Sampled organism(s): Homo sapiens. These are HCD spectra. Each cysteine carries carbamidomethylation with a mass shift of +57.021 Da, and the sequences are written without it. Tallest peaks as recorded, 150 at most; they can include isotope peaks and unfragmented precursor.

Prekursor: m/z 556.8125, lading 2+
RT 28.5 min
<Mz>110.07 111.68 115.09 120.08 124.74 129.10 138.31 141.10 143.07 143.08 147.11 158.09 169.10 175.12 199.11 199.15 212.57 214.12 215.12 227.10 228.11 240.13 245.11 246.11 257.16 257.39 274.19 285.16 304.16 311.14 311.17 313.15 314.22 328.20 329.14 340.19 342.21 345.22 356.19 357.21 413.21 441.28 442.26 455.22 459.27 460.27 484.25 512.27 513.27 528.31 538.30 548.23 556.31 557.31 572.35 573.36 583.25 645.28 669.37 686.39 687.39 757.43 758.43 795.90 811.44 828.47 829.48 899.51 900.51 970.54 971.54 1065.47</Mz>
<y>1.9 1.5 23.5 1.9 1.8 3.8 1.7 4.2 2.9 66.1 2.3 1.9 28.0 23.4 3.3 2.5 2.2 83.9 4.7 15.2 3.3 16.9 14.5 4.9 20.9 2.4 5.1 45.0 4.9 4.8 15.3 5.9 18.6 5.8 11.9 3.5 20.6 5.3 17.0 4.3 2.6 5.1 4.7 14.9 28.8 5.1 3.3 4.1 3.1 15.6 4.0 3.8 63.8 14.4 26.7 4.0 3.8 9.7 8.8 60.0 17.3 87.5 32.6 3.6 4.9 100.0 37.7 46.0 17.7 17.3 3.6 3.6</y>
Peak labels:
y1 +R 175.12
y2 +V 274.19
y3 +A 345.22
y4 +N 459.27
y5 +L 572.35
y6 +N 686.39
y7 +A 757.43
y8 +A 828.47
y9 +A 899.51
y10 +A 970.54
b2 +AA 143.08
b3 +A 214.12
b4 +A 285.16
b5 +A 356.19
y1-NH3 158.09
y2-NH3 257.16
y3-NH3 328.20
y6-NH3 669.37
y8-NH3 811.44
a2 115.09
int ANLN 413.21
b3 isotope 215.12
y4 isotope 460.27
y5 isotope 573.36
y6 isotope 687.39
y7 isotope 758.43
y8 isotope 829.48
y9 isotope 900.51
y10 isotope 971.54
Suggested sequence: AAAAAANLNAVR (very high, 99%)
Mods: none
Error: +0.6 ppm
Intensity explained: 69%
Bond coverage: 10 of 11
From protein: Mitotic-spindle organizing protein 1 (MZT1, Q08AG7)
Organism: Homo sapiens
Neutral mass: 1111.610 Da